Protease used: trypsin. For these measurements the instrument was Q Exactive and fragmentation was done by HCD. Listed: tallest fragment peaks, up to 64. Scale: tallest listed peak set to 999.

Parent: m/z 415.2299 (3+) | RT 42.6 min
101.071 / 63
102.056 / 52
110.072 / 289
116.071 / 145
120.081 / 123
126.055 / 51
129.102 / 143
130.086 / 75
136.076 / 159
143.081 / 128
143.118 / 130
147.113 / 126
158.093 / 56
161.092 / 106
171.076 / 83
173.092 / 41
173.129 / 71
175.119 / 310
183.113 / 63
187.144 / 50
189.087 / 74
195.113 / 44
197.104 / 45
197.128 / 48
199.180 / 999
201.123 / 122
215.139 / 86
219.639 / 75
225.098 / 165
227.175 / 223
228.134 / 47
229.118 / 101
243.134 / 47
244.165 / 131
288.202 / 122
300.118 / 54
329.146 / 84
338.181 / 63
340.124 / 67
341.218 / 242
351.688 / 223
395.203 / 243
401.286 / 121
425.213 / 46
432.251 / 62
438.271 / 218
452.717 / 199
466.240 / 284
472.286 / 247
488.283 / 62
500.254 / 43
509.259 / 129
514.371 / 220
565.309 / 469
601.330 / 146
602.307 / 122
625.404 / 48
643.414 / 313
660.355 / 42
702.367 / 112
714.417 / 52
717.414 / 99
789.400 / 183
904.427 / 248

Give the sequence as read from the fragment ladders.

With a charge of 3+, the precursor at m/z 415.2299 amounts to 1242.668 Da as a neutral molecule.

y ladder from the C-terminus, baseline water + proton = 19.018:
y1 175.119: +156.101 = R
y2 338.181: +163.062 = Y
y3 466.240: +128.059 = Q
y4 565.309: +99.069 = V
y5 702.367: +137.058 = H
y6 789.400: +87.033 = S
y7 904.427: +115.027 = D
End of the y ladder to MH+: 339.25 = an unresolved gap

Sequence with mass gaps: [339.25]DSHVQYR.

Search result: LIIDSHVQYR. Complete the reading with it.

339.25: LII, 339.252 by calculation
Total: 1242.672 Da calculated, 1242.668 Da from the precursor.

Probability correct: 0.99
Marked peaks: imm. Q (101.071) | imm. H (110.072) | imm. Y (136.076) | y1-NH3 (158.093) | y1 (175.119) | internal-SH-CO (197.104) | a2 (199.180) | internal-ID-CO (201.123) | internal-SH (225.098) | b2 (227.175) | internal-VQ (228.134) | internal-ID (229.118) | y2 (338.181) | internal-DSH (340.124) | y5 2+ (351.688) | y6 2+ (395.203) | y7 2+ (452.717) | y3 (466.240) | y8-H2O 2+ (500.254) | y8 2+ (509.259) | y4 (565.309) | y5 (702.367) | y6 (789.400) | y7 (904.427)